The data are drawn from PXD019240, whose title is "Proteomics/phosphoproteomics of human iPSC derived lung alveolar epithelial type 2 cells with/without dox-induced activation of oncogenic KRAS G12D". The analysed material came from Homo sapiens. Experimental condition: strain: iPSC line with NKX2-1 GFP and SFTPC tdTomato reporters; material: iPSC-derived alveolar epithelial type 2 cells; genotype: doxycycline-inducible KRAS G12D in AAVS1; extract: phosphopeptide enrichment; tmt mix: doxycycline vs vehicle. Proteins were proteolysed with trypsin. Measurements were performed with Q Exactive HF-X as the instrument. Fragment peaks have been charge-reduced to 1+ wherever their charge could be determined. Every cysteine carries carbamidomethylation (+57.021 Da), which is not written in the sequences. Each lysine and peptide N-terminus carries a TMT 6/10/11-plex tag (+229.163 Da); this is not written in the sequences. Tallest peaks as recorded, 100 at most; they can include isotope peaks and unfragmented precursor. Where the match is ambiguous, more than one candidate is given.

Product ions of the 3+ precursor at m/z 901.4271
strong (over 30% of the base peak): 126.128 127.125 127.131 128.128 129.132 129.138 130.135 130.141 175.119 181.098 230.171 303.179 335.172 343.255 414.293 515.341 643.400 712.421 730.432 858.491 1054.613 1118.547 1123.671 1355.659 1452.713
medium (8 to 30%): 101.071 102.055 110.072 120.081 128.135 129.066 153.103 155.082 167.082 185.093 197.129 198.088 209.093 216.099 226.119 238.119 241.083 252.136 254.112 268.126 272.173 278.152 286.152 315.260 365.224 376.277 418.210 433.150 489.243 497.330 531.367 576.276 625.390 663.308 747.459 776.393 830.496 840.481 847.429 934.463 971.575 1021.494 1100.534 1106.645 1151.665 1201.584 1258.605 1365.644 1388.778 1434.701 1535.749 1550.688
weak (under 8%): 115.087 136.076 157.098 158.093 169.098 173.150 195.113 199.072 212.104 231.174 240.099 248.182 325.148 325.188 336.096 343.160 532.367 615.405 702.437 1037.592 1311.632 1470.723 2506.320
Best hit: IATQSQIT[+79.9663]PPGT[+79.9663]PSSALSSGEQR
Probability: 99%
Modifications: phosphorylation on T8 and phosphorylation on T12 | Calculated monoisotopic mass: 2701.2564 Da | Bond coverage: 18 of 22 | Species: Homo sapiens | Precursor neutral mass: 2701.259 Da | Order not shown by the fragments: P9-T12, G20-E21
Interpreted peaks: 101.071 = imm. Q; 102.055 = imm. E; 126.128 = reporter ion; 127.125 = reporter ion; 127.131 = reporter ion; 128.128 = reporter ion; 128.135 = reporter ion; 129.132 = reporter ion; 129.138 = reporter ion; 130.135 = reporter ion; 130.141 = reporter ion; 155.082 = internal PG; 157.098 = internal PS-CO; 158.093 = y1-NH3; 167.082 = internal PS-H2O; 175.119 = y1; 185.093 = internal PS; 195.113 = internal PP; 198.088 = internal QS-H2O; 216.099 = internal QS; 230.171 = whole tag; 231.174 = whole tag iso1; 252.136 = internal PPG; 286.152 = y2-NH3; 303.179 = y2; 315.260 = a1; 336.096 = internal PGT[+79.9663]; 343.160 = internal PSSA; 343.255 = b1; 414.293 = b2; 433.150 = internal T[+79.9663]PPG; 489.243 = y4; 497.330 = b3-H2O; 515.341 = b3; 576.276 = y5; 615.405 = a4; 625.390 = b4-H2O; 643.400 = b4; 663.308 = y6; 702.437 = a5; 712.421 = b5-H2O; 730.432 = b5; 776.393 = y7; 830.496 = a6; 840.481 = b6-H2O; 847.429 = y8; 858.491 = b6; 934.463 = y9; 971.575 = b7; 1021.494 = y10; 1054.613 = b8-H3PO4; 1100.534 = y11-H2O; 1118.547 = y11; 1151.665 = b9-H3PO4; 1201.584 = y12-H3PO4; 1258.605 = y13-H3PO4; 1355.659 = y14-H3PO4; 1452.713 = y15-H3PO4; 1550.688 = y15